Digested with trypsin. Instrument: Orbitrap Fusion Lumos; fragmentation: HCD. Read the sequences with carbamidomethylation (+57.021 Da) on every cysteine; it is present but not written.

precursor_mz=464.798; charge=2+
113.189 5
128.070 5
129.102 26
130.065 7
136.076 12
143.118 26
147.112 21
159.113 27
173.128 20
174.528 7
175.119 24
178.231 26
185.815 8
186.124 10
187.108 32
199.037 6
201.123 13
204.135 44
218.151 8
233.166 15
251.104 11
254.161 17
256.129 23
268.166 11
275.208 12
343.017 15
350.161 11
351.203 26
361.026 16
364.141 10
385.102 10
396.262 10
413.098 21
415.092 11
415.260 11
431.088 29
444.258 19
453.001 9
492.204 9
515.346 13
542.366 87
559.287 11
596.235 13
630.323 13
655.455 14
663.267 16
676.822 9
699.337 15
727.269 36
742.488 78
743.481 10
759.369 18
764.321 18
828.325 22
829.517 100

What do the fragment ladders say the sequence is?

The precursor ion at m/z 464.798 carries charge 2+, so its neutral mass is 927.581 Da.

We read the y series from the C-terminus, starting from water plus a proton (19.018):
y1 147.112: +128.094 = K
y2 275.208: +128.096 = K
y? 542.366: +267.158 = an open gap
y? 655.455: +113.089 = L/I
y? 742.488: +87.033 = S
y? 829.517: +87.029 = S
Gap between the last y ion and the whole peptide (MH+): 99.07 = V

Reading, N- to C-terminus: VSSL[267.158 Da]KK (unresolved stretches are given as masses). Leu and Ile weigh the same, so both are written L.

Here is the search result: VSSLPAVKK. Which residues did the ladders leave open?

- PAV: calculated 267.158, observed 267.158
The whole peptide comes to 927.575 Da, against 927.581 measured.

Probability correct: 99%
Peak annotations: 129.102 = y1-H2O; 147.112 = y1; 159.113 = a2; 187.108 = b2; 256.129 = b3-H2O; 268.166 = int PAV; 275.208 = y2; 396.262 = int PAVK; 415.260 = y8(2+); 542.366 = y5; 655.455 = y6; 742.488 = y7; 829.517 = y8